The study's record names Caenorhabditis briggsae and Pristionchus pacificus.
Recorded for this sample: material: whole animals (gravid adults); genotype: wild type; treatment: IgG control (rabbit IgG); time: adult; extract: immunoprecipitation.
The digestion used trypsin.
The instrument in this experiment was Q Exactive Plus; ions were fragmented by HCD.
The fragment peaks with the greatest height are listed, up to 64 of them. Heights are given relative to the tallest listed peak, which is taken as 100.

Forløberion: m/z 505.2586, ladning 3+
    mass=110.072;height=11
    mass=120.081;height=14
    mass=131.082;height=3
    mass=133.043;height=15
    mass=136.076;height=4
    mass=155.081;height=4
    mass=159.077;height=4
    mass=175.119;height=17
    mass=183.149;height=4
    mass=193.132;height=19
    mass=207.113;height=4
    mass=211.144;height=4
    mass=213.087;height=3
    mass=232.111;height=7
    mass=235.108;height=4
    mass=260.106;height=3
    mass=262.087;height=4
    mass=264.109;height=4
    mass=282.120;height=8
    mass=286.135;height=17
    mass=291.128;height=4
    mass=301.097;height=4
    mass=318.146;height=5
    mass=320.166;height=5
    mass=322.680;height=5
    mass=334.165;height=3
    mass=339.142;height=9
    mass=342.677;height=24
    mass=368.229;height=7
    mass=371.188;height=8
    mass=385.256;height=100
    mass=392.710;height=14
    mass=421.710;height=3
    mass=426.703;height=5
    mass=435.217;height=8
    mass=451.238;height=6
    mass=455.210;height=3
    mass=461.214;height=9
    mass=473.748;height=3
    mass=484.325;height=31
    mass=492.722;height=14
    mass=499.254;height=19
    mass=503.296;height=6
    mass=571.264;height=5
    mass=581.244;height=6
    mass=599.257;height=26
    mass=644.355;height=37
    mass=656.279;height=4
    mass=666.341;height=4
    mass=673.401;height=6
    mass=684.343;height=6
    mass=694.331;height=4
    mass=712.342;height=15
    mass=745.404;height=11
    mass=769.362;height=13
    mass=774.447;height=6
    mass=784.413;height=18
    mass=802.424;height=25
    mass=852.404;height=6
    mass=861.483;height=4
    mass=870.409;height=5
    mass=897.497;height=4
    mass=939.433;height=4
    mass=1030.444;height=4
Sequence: SGHGPYLGTC[+57.0215]VPIR (confidence 0.99)
Modified residues: carbamidomethylation on C10
Formula: C66H104N20O19S
Explained intensity: 75%
Bond coverage: 9 of 13
From protein: Basement membrane-specific heparan sulfate proteoglycan core protein (WBGene00099475, A0A8R1YA67)
Taxon: Pristionchus pacificus
Fragment annotation: y1 = 175.119, y3 = 385.256, y3^2+ = 193.132, y4 = 484.325, y5 = 644.355, y5^2+ = 322.680, y6 = 745.404, y7 = 802.424, b3 = 282.120, b4 = 339.142, b6 = 599.257, b7 = 712.342, b8 = 769.362, b9 = 870.409, b10 = 1030.444, y3-NH3 = 368.229, y7-H2O = 784.413, y7-H2O^2+ = 392.710, y8-H2O = 897.497, b3-H2O = 264.109, b6-H2O = 581.244, b6-H2O^2+ = 291.128, b7-H2O = 694.331, b9-H2O = 852.404, b9-H2O^2+ = 426.703, a6 = 571.264, a7 = 684.343, p-H2O^3+ = 499.254, internal-GT-CO = 131.082, internal-GP = 155.081, internal-GT = 159.077, internal-PI-CO = 183.149, internal-PI = 211.144, internal-C[+57.0215]V-CO = 232.111, internal-C[+57.0215]V = 260.106, internal-TC[+57.0215] = 262.087, internal-GPY = 318.146, imm. H = 110.072, imm. C(cam) = 133.043, imm. Y = 136.076